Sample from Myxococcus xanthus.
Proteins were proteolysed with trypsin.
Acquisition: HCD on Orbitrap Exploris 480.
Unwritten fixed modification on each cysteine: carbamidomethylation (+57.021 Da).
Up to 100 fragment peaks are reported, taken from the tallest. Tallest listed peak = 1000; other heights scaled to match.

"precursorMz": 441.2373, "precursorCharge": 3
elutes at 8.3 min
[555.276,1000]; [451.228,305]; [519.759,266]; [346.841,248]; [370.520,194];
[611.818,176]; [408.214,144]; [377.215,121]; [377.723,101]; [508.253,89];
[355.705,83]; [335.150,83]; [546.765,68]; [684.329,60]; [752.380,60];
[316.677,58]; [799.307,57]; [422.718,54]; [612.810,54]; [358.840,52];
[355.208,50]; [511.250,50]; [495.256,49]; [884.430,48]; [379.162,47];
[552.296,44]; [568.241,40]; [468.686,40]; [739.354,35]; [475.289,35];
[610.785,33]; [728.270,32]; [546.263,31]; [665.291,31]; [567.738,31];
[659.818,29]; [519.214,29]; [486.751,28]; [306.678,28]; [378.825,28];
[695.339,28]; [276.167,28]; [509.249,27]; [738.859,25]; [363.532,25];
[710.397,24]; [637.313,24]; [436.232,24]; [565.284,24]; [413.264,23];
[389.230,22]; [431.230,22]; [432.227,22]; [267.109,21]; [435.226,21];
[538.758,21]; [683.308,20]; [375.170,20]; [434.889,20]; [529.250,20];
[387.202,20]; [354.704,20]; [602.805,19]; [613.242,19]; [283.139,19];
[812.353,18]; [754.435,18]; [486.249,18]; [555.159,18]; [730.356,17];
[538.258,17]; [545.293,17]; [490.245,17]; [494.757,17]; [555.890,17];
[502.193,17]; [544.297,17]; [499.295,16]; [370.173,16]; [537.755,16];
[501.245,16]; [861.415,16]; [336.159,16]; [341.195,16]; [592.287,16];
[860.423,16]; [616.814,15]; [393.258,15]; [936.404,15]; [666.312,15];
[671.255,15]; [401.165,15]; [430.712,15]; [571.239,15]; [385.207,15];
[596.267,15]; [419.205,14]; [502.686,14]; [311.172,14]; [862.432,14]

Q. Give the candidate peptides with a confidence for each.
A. VIAHGPDRETAR
Confidence: very strong, 99%
Competing matches: none

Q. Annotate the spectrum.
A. 316.677 is y5^2, 422.718 is y7^2 +PD, 451.228 is y8^2 +G, 519.759 is y9^2 +H, 346.841 is y9^3, 555.276 is y10^2 +A, 370.520 is y10^3, 611.818 is y11^2 +I, 408.214 is y11^3, 730.356 is y6-NH3, 884.430 is y8-NH3, 511.250 is y9-NH3^2, 546.765 is y10-NH3^2, 387.202 is internal-RET
Further peaks fit a co-eluting peptide: GGAPTHADYDCR, charge 3, m/z 440.52; its peaks: 283.139 is b4, 335.150 is y2, 592.287 is b7, 613.242 is y4, 728.270 is y5, 799.307 is y6